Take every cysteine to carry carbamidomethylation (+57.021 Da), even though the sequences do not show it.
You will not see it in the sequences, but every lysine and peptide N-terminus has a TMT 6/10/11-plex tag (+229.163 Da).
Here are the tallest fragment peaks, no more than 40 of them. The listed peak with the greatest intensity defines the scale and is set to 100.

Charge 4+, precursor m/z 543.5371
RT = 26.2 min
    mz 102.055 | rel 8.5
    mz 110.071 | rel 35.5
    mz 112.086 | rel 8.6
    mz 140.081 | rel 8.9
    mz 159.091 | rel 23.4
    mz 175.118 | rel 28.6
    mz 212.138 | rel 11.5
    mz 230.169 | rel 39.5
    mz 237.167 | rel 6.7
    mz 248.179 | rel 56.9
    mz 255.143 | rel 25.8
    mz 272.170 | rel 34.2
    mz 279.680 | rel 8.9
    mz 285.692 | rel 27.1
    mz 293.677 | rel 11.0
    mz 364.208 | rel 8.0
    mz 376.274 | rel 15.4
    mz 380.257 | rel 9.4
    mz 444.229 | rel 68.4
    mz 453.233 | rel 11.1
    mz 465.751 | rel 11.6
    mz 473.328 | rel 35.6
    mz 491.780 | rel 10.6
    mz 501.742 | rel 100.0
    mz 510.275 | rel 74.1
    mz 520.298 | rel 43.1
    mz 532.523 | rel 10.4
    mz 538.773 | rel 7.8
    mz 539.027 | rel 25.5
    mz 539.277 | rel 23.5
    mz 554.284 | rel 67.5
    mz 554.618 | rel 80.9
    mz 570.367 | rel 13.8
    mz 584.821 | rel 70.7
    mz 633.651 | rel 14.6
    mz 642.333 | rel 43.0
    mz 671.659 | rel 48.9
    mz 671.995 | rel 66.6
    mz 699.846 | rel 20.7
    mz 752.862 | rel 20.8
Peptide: AREWDDWKDTHPR at M+1
Estimated probability: 0.99
Intensity explained: 66%
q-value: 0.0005
Observed mass: 2170.119 Da (M+1 peak)
Peak assignments: 501.742 b(6)++, 554.618 b(9)+++ isotope, 510.275 y(4)+, 584.821 y(7)++, 444.229 b(5)++, 554.284 b(9)+++, 642.333 y(8)++, 230.169 tag ion, 110.071 immonium H, 272.170 y(2)+, 175.118 y(1)+, 255.143 y(2)-NH3+, 539.027 p-NH3++++, 539.277 p-NH3++++ isotope, 159.091 immonium W, 699.846 y(9)++, 633.651 b(11)+++, 293.677 b(3)++, 491.780 y(6)++, 112.086 immonium R-NH3, 102.055 immonium E

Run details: Sample origin: Homo sapiens. Sample details: strain: NCI-H1155; material: cells; health: lung cancer cell line; dose: 1 µM; time: 3 h; extract: IMAC phosphopeptide enrichment; tmt channels: DMSO vehicle, foretinib, cabozantinib (duplicates each). The protein sample was treated with trypsin for digestion. The spectra were recorded on Q Exactive.